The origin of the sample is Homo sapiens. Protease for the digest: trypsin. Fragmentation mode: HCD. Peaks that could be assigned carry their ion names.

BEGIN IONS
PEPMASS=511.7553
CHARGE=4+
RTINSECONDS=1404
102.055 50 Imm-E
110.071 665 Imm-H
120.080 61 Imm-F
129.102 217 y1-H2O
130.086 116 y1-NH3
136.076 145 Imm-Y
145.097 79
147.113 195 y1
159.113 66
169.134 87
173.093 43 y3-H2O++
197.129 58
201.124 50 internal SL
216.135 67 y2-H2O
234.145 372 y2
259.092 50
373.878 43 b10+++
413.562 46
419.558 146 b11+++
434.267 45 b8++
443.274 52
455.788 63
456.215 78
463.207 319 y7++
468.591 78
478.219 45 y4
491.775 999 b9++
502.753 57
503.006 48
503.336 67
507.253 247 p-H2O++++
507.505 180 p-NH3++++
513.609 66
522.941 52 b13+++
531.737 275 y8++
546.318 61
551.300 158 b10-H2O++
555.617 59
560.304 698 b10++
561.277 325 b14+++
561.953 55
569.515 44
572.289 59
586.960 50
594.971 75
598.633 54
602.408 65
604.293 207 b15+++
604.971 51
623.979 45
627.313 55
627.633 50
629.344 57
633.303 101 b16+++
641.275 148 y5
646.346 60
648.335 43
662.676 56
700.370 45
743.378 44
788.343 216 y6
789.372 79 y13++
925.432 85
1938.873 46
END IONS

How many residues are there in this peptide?
The peptide has 17 residues.

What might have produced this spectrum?
RPRGVSLTN[Deamidated]HHFYDESK
Confidence: almost certain, 99%

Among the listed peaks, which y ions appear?
y1, y2, y4, y5, y6, y7, y8 and y13.